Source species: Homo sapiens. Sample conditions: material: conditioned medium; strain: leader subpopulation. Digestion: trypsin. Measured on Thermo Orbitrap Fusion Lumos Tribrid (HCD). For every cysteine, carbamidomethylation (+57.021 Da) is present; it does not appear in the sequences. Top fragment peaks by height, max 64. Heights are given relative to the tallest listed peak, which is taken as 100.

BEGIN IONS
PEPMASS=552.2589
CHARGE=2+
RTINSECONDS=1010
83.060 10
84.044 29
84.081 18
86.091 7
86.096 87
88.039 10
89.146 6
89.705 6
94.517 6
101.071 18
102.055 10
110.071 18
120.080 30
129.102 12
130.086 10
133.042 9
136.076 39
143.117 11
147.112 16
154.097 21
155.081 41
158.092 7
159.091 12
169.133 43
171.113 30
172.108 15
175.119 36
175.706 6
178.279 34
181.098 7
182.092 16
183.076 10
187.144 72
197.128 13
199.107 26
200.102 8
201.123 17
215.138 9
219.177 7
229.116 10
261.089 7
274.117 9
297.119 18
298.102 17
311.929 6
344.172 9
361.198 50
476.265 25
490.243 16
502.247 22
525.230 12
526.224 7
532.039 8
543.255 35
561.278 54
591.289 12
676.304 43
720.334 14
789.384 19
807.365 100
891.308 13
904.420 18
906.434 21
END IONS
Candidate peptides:
- QADLDAEWR, 0.99
PTMs: none; Elemental formula: C47H70N14O17; Calculated mass: 1102.5043 Da; Mass error: -1.0 ppm; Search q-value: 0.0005; From protein: Glypican-1 (GPC1, P35052); Precursor neutral mass: 1102.503 Da; Termini: one end was not made by the enzyme
Peaks accounted for:
- 84.044: imm(E-H2O)
- 86.096: imm(L/I)
- 88.039: imm(D)
- 101.071: a1
- 102.055: imm(E)
- 158.092: y1-NH3
- 159.091: imm(W)
- 172.108: a2
- 175.119: y1
- 182.092: b2-H2O
- 183.076: b2-NH3
- 200.102: b2
- 297.119: b3-H2O
- 298.102: b3-NH3
- 344.172: y2-NH3
- 361.198: y2
- 490.243: y3
- 525.230: b5-H2O
- 526.224: b5-NH3
- 543.255: p-H2O 2+
- 561.278: y4
- 676.304: y5
- 789.384: y6
- 904.420: y7